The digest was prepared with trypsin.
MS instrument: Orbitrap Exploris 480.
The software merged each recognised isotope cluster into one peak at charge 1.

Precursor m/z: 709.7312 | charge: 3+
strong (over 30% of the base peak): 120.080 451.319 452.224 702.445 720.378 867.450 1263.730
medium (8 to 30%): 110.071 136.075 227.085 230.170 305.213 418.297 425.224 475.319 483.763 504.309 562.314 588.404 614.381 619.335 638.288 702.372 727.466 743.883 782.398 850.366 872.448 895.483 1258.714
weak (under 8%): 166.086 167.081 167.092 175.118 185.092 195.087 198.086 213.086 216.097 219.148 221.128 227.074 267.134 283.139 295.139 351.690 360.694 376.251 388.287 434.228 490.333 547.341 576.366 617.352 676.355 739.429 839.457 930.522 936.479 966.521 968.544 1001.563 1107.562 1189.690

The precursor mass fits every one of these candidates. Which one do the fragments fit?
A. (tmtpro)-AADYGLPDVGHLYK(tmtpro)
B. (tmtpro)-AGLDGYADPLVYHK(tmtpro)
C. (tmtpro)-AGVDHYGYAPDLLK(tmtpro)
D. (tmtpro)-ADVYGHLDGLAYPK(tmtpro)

A, which is (tmtpro)-AADYGLPDVGHLYK(tmtpro).

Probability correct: 98%
Peak annotations:
y1+	451.319
immonium H	110.071
b6+	895.483
b5+	782.398
y2+	614.381
whole tag	305.213
b3+	562.314
y3+	727.466
immonium Y	136.075
b1+	376.251
b8+	1107.562